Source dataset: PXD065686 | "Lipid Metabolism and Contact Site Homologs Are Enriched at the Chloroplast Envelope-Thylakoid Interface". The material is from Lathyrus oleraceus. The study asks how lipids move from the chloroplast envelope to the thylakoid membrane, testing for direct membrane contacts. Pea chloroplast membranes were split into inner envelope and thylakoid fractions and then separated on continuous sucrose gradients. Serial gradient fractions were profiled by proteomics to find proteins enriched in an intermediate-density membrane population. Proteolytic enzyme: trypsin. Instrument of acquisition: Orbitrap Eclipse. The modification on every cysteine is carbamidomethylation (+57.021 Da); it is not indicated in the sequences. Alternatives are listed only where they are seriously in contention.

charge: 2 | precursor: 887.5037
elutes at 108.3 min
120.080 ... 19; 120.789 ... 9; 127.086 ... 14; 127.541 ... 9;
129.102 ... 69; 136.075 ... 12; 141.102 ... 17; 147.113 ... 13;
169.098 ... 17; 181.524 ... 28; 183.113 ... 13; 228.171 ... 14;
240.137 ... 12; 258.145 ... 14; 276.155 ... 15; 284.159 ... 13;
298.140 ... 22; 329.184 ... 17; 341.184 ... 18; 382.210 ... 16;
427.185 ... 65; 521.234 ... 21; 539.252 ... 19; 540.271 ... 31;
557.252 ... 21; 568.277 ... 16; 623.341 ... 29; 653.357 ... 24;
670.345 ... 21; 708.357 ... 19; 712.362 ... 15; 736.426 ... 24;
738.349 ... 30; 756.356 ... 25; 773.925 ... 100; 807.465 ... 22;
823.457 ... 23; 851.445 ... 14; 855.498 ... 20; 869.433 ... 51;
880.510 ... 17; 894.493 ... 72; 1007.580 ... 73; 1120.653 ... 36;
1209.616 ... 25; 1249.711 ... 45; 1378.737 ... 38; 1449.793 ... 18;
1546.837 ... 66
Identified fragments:
  147.113 y1 +K
  276.155 y2 +E
  623.341 y5 +SFI
  736.426 y6 +L
  807.465 y7 +A
  894.493 y8 +S
  1007.580 y9 +L
  1120.653 y10 +I
  1249.711 y11 +E
  1378.737 y12 +E
  1449.793 y13 +A
  1546.837 y14 +P
  773.925 y14²⁺
  823.457 y15²⁺ +V
  228.171 b2 +KV
  880.510 b8
  129.102 y1-H2O
  258.145 y2-H2O
  141.102 internal PA-CO
  169.098 internal PA
  298.140 internal PAE
  427.185 internal PAEE
  120.080 Imm-F
Best candidate: KVPAEEILSALSFIEK (confidence 99%)
Molecular formula: C82H136N18O25
Monoisotopic mass: 1772.9924 Da
Mass error: +0.3 ppm
Protein match: Uncharacterized protein (KIW84_070139, A0A9D4ZU21)
Taxon: Pisum sativum
Observed mass: 1772.993 Da
Residues whose order the peaks leave open: S12-I14